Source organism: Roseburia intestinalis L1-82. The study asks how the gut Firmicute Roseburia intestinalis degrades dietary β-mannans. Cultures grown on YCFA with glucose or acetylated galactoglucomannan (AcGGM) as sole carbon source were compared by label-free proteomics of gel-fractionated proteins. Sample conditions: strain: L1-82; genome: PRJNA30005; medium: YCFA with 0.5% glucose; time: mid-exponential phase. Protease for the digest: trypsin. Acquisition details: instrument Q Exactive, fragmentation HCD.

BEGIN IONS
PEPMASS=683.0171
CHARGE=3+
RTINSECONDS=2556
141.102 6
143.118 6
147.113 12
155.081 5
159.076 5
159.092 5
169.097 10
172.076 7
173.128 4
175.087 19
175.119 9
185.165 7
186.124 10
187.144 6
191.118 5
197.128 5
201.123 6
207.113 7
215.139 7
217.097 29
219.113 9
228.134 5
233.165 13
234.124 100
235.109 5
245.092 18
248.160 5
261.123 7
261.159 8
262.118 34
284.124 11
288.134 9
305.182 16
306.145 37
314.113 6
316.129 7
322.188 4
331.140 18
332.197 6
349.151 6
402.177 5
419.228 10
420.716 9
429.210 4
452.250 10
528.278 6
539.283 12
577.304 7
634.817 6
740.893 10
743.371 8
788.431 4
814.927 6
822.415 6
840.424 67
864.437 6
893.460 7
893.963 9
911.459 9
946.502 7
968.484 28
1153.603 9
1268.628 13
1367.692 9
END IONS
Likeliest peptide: NFSAFIVDK[Carbamidomethyl]GAPGFSFGTK
Assignment confidence: high, 90%
Mods: carbamidomethylation on K9
Molecular formula: C96H139N23O27
Theoretical neutral mass: 2046.0211 Da
Explained intensity: 79%
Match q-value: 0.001
Organism: Roseburia intestinalis
Neutral mass: 2046.029 Da
Residues whose order the peaks leave open: N1-F2, A4-F5, G13-F14
Ions assigned: 141.102 (int. AP-CO), 147.113 (y1), 155.081 (int. PG), 159.076 (int. SA), 169.097 (int. AP), 191.118 (int. AF-CO), 207.113 (int. FS-CO), 217.097 (int. FS-H2O), 219.113 (int. AF), 233.165 (int. FI-CO), 234.124 (a2), 235.109 (int. FS), 245.092 (b2-NH3), 248.160 (y2), 261.159 (int. FI), 262.118 (b2), 288.134 (int. FSA-H2O), 305.182 (y3), 306.145 (int. FSA), 331.140 (b3-H2O), 332.197 (int. AFI), 349.151 (b3), 402.177 (b4-H2O), 419.228 (int. SAFI), 420.716 (y8++), 429.210 (int. DK[Carbamidomethyl]GA), 452.250 (y4), 539.283 (y5), 577.304 (y11++), 634.817 (y12++), 740.893 (y14++), 743.371 (y7), 822.415 (y8-H2O), 840.424 (y8), 893.460 (y17++), 893.963 (y17++ 13C), 911.459 (y9), 968.484 (y10), 1153.603 (y11), 1268.628 (y12), 1367.692 (y13)